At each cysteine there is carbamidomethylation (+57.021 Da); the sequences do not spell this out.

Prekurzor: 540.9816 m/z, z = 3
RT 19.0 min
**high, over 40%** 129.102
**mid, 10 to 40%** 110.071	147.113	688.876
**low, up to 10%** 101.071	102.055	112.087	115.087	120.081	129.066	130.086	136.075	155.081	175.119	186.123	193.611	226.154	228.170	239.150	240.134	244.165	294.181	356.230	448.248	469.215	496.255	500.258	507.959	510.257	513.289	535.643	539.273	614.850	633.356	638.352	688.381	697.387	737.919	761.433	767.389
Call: VKQKLEKEKSEFK [firm]
Modifications: none; Formula: C73H125N19O22; Monoisotopic mass: 1619.9247 Da; Error: -1.0 ppm; Matched intensity: 72%; Backbone bonds with an ion: 9 of 12
Fragment annotation: 129.102 -> y1-H2O, 688.876 -> y11-NH3++, 147.113 -> y1, 294.181 -> y2, 130.086 -> y1-NH3, 697.387 -> y11++, 688.381 -> y11-H2O++, 101.071 -> imm. Q, 102.055 -> imm. E, 507.959 -> y12+++, 761.433 -> y12++, 228.170 -> b2, 633.356 -> y10++, 120.081 -> imm. F, 767.389 -> y6, 510.257 -> y4, 356.230 -> b3, 737.919 -> b12++, 448.248 -> y7++, 638.352 -> y5

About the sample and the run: The biological source of the sample is Homo sapiens. Proteins were proteolysed with trypsin. Acquired with HCD fragmentation.